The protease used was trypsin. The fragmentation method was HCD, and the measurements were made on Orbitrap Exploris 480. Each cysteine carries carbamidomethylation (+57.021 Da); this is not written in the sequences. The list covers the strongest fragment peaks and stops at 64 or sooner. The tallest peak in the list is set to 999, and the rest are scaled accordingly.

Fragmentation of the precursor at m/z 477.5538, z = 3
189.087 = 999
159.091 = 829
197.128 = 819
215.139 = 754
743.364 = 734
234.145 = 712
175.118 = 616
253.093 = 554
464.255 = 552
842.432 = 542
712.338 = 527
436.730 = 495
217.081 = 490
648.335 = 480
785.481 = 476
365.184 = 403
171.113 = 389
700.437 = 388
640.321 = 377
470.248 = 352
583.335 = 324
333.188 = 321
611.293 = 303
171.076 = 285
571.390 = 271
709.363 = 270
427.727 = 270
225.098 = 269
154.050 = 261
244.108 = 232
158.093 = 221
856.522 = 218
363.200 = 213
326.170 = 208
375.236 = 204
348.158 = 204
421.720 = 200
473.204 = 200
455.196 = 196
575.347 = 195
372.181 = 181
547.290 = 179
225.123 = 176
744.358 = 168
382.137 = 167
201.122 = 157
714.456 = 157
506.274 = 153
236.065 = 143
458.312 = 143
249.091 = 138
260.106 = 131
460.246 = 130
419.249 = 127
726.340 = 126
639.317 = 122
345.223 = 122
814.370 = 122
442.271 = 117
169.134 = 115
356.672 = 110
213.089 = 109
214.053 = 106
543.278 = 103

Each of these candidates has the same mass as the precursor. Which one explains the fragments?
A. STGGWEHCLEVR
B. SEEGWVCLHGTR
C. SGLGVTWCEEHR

Candidate B, SEEGWVCLHGTR.

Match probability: 0.99
Ion assignments: y1 = 175.118 | y3 = 333.188 | y4 = 470.248 | y5 = 583.335 | y6 = 743.364 | y6++ = 372.181 | y7 = 842.432 | y7++ = 421.720 | y9++ = 543.278 | b2 = 217.081 | y1-NH3 = 158.093 | y6-NH3 = 726.340 | a2 = 189.087 | Imm-W = 159.091